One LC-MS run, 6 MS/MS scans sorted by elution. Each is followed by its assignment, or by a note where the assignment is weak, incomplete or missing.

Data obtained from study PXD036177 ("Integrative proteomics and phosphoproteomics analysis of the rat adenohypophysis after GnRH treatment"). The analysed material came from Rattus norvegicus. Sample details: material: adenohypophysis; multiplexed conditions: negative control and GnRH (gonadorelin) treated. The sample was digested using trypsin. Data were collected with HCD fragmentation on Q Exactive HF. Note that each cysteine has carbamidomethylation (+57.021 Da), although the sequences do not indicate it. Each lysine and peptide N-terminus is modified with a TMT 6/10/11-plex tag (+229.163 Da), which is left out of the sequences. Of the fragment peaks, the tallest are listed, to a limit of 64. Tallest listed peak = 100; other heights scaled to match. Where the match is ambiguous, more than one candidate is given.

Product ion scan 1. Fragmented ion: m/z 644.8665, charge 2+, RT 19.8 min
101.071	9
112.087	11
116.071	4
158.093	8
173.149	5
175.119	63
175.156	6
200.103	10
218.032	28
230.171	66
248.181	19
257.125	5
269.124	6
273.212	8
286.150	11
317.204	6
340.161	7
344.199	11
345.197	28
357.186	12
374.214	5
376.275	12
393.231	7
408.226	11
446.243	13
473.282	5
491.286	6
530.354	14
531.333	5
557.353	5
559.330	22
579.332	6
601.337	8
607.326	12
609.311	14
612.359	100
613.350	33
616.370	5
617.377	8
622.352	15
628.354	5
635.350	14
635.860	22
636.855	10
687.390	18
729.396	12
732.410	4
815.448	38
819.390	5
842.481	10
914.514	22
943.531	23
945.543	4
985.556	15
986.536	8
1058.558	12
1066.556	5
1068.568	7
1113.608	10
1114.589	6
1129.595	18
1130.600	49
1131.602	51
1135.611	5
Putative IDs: {"DTIQQVAQR picked at isotope +1": "99%"}
Calculated monoisotopic mass: 1286.7146 Da
Peaks accounted for: 230.17: tag ion, 175.12: y(1), 815.45: b(5), 345.20: b(1), 943.53: y(8), 914.51: b(6), 635.86: precursor-NH3++, 559.33: b(3), 687.39: b(4), 985.56: b(7), 635.35: precursor-H2O++, 446.24: b(2), 357.19: y(3)-NH3, 729.40: y(6), 112.09: imm. R-NH3, 286.15: y(2)-NH3, 842.48: y(7), 1113.61: b(8), 101.07: imm. Q, 158.09: y(1)-NH3, 601.34: y(5), 317.20: a(1), 374.21: y(3), 531.33: a(3), 473.28: y(4)

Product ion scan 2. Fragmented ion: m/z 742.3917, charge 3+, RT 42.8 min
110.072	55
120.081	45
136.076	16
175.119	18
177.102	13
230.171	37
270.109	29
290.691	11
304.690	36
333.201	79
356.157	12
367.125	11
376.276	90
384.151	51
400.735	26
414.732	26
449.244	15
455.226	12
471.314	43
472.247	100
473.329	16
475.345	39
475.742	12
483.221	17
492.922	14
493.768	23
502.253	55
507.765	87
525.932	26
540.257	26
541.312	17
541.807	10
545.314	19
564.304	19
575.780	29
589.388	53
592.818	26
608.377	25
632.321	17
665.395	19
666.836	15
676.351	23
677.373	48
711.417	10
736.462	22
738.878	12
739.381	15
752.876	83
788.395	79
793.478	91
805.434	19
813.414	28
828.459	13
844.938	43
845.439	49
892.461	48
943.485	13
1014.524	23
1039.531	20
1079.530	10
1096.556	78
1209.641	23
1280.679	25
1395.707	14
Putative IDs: {"LQHGYN[+0.9840]AIGFSQGGQFLR picked at isotope +2": "90%"}
Calculated monoisotopic mass: 2222.1435 Da
Peaks accounted for: 472.25: b(6)++, 507.77: b(7)++, 333.20: b(4)++, 1096.56: y(10), 110.07: imm. H, 892.46: y(8), 677.37: y(6), 120.08: imm. F, 471.31: b(2), 230.17: tag ion, 304.69: b(3)++, 414.73: b(5)++, 592.82: b(9)++, 608.38: b(3), 1280.68: y(12), 1209.64: y(11), 1014.52: b(7), 1039.53: y(9), 564.30: b(8)++, 665.40: b(4), 805.43: y(7), 175.12: y(1), 136.08: imm. Y, 1395.71: y(13), 828.46: b(5), 943.49: b(6), 1079.53: y(10)-NH3

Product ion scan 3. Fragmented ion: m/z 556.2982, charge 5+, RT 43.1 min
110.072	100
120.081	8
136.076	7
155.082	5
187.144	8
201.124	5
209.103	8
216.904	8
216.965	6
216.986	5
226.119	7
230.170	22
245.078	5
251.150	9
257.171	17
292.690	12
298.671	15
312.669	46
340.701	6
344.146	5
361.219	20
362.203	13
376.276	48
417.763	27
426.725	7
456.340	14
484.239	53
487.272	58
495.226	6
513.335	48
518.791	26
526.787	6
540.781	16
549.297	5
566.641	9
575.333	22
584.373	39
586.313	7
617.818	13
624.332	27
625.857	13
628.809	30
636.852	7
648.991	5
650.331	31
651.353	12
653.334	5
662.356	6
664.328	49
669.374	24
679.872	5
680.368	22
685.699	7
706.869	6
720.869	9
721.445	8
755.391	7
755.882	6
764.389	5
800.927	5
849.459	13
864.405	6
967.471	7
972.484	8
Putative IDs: no reliable match

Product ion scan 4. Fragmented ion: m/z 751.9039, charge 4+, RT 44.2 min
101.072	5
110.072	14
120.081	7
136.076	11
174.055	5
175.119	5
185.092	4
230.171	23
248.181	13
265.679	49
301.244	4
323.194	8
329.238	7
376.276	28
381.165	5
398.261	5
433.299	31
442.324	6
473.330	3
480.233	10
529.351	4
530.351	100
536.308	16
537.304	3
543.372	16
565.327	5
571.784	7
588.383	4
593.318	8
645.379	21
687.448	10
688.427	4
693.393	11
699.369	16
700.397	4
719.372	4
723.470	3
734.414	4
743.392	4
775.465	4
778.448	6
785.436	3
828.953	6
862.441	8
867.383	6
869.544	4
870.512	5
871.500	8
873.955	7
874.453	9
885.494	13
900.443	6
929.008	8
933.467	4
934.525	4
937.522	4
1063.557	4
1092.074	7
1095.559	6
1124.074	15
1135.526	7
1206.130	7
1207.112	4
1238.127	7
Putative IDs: {"VLTPTQVM[+15.9949]NRPSSISW[+31.9898]DGLDPGK": "85%"}
Calculated monoisotopic mass: 3003.5741 Da
Peaks accounted for: 530.35: y(3), 265.68: y(3)++, 433.30: y(2), 376.28: y(1), 230.17: tag ion, 645.38: y(4), 543.37: b(3), 1124.07: b(18)++, 885.49: b(14)++, 693.39: b(10)++, 323.19: y(4)++, 929.01: b(15)++, 1238.13: b(20)++, 329.24: b(1), 442.32: b(2), 828.95: b(13)++, 1095.56: b(17)++, 101.07: imm. Q, 301.24: a(1), 185.09: internal PS, 785.44: b(12)++

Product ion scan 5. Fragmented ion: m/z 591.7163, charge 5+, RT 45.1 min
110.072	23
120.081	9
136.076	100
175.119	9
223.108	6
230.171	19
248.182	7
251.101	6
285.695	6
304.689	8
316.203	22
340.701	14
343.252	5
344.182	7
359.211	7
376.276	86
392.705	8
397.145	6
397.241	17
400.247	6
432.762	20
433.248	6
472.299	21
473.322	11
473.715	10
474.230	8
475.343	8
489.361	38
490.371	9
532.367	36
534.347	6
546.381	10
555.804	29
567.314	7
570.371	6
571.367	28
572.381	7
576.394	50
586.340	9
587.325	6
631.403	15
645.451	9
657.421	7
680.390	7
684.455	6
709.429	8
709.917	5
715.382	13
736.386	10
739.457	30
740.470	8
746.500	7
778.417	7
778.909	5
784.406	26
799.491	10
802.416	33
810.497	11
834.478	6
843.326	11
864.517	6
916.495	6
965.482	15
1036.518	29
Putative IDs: {"ELVLSNN[+0.9840]DFHEAGIHTLCQGLK": "40%", "ELVLSN[+0.9840]NDFHEAGIHTLCQGLK": "40%"}
Peaks accounted for for the leading candidate: 376.28: y(1), 489.36: y(2), 571.37: b(3), 110.07: imm. H, 472.30: b(2), 230.17: tag ion, 546.38: y(3), 120.08: imm. F, 778.42: y(12)++, 657.42: y(4)-NH3, 359.21: b(1), 684.46: b(4), 834.48: y(5)

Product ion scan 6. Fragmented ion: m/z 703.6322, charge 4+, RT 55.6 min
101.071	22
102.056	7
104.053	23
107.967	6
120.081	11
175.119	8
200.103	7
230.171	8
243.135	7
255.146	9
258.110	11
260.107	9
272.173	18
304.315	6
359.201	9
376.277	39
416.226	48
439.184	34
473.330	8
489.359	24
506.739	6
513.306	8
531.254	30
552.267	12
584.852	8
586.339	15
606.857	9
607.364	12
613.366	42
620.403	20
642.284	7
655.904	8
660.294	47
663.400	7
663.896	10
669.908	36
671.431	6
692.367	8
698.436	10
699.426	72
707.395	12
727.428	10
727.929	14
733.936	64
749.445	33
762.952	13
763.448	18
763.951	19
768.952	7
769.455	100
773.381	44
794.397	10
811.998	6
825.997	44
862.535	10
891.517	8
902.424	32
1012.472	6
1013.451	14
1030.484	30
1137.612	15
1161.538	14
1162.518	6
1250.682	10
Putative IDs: {"LKD[-18.0106]LEEGIQALMQELEDGSPR": "35%", "LKDLEE[-18.0106]GIQALMQELEDGSPR": "25%", "LKDLE[-18.0106]EGIQALMQELEDGSPR": "25%"}
Peaks accounted for for the leading candidate: 769.46: b(10)++, 733.94: b(9)++, 416.23: y(4), 660.29: y(6), 773.38: y(7), 826.00: b(11)++, 613.37: b(7)++, 669.91: b(8)++, 902.42: y(8), 531.25: y(5), 1030.48: y(9), 104.05: imm. M, 101.07: imm. Q, 272.17: y(2), 1013.45: y(9)-NH3, 258.11: internal QE, 255.15: y(2)-NH3, 359.20: y(3), 260.11: internal MQ, 891.52: b(12)++, 230.17: tag ion, 584.85: b(6)++, 175.12: y(1), 243.14: internal LE, 102.06: imm. E, 642.28: y(6)-H2O, 200.10: y(4)-NH3++, 506.74: y(9)-H2O++, 1012.47: y(9)-H2O